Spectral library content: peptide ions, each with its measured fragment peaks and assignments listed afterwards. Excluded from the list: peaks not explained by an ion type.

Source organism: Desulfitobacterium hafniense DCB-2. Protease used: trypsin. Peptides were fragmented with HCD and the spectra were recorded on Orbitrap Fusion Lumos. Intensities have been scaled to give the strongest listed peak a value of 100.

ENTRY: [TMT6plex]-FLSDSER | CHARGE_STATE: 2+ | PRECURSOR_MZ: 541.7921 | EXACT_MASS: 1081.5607
# mz, Relative intensity, Annotation
102.056, 6, imm. E
112.088, 4, imm. R-NH3
120.082, 5, imm. F
157.110, 2, y1-H2O
158.094, 17, y1-NH3
175.120, 74, y1
185.057, 1, int. SD-H2O
189.089, 6, int. SE-CO
199.073, 2, int. SE-H2O
201.125, 2, int. LS
203.068, 3, int. SD
217.084, 9, int. SE
230.172, 50, intact tag
272.090, 3, int. SDS-H2O
287.138, 6, y2-NH3
290.101, 2, int. SDS
298.142, 2, int. LSD-H2O
304.164, 5, y2
316.153, 2, int. LSD
349.247, 16, a1
373.186, 5, y3-H2O
374.170, 8, y3-NH3
377.242, 37, b1
391.197, 95, y3
403.186, 1, int. LSDS
419.145, 2, int. SDSE
462.332, 6, a2
489.198, 4, y4-NH3
490.327, 25, b2
506.225, 5, y4
532.787, 8, parent-H2O++
549.365, 3, a3
559.349, 5, b3-H2O
575.247, 1, y5-H2O
576.231, 4, y5-NH3
577.360, 16, b3
593.258, 12, y5
674.377, 5, b4-H2O
688.332, 2, y6-H2O
689.316, 3, y6-NH3
692.388, 100, b4
706.342, 23, y6
751.425, 7, a5
761.409, 11, b5-H2O
779.420, 27, b5
880.468, 14, a6
890.453, 3, b6-H2O
908.463, 13, b6
END
Confidence: very high, 99%